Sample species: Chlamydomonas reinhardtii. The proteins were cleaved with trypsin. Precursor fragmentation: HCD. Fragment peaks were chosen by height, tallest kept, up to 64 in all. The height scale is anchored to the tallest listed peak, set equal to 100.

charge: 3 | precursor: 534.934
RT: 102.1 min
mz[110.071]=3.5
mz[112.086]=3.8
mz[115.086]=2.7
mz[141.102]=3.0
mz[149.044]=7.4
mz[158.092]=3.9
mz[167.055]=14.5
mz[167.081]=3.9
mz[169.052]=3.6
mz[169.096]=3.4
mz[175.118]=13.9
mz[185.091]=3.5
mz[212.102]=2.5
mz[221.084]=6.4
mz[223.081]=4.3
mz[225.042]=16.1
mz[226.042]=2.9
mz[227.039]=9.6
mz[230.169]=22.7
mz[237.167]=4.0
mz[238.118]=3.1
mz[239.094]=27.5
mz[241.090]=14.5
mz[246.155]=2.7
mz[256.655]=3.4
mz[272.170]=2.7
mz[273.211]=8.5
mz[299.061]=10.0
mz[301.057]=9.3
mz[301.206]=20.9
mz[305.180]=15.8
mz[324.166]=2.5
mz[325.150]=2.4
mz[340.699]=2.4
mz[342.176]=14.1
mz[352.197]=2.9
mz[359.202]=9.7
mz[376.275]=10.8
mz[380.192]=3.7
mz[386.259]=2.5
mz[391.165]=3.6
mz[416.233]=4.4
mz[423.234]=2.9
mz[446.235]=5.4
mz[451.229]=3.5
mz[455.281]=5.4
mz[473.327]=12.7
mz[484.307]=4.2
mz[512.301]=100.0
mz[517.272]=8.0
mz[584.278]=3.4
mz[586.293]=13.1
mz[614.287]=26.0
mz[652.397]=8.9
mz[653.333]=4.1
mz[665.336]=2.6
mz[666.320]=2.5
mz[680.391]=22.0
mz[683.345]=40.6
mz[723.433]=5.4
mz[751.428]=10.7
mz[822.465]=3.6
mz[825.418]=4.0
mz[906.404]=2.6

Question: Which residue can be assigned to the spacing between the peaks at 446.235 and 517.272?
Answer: Spacing 71.037 -> alanine (A), residue mass 71.037.

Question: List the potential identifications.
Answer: (+229.16)-APGGPAAAPS(+79.97)ASPSR
ID confidence: 99%

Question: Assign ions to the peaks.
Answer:
mz,ion
112.086,R-NH3 immonium
141.102,PA-CO internal
158.092,y1-NH3
167.081,SP-H2O internal
169.096,PA internal
175.118,y1
185.091,SP internal
212.102,PGG internal
230.169,whole tag
273.211,a1
301.206,b1
342.176,y3-NH3
359.202,y3
380.192,PGGPA internal
391.165,y7(2+)
446.235,y4
451.229,PGGPAA internal
455.281,b3
484.307,a4
512.301,b4
517.272,y5
586.293,y6-H3PO4
652.397,a6
680.391,b6
683.345,y7-H3PO4
723.433,a7
751.428,b7
822.465,b8
825.418,y9-H3PO4

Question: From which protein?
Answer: MYND-type domain-containing protein (CHLRE_02g087000v5, A0A2K3E0Z5), residues 113 to 127.